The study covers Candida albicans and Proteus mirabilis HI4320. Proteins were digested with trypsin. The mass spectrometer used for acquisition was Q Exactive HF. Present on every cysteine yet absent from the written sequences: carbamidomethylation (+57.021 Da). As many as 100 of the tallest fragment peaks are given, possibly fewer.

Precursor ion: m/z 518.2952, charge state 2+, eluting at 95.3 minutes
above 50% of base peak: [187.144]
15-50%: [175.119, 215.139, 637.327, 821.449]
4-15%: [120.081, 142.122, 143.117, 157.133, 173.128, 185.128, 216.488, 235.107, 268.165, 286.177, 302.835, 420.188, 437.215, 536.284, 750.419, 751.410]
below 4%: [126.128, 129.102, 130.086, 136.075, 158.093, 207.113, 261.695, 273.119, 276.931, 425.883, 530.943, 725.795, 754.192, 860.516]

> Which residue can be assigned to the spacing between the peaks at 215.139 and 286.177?
Measured gap 71.038 versus residue mass 71.037: a match to alanine (A).

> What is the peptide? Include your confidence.
1. TLAITVFDR: 99%

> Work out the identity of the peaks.
imm F 120.081, internal LA-CO 157.133, y1-NH3 158.093, y1 175.119, internal LA 185.128, a2 187.144, b2 215.139, b3-H2O 268.165, y2-NH3 273.119, b3 286.177, y3-NH3 420.188, y3 437.215, y4 536.284, y5 637.327, y6 750.419, y7 821.449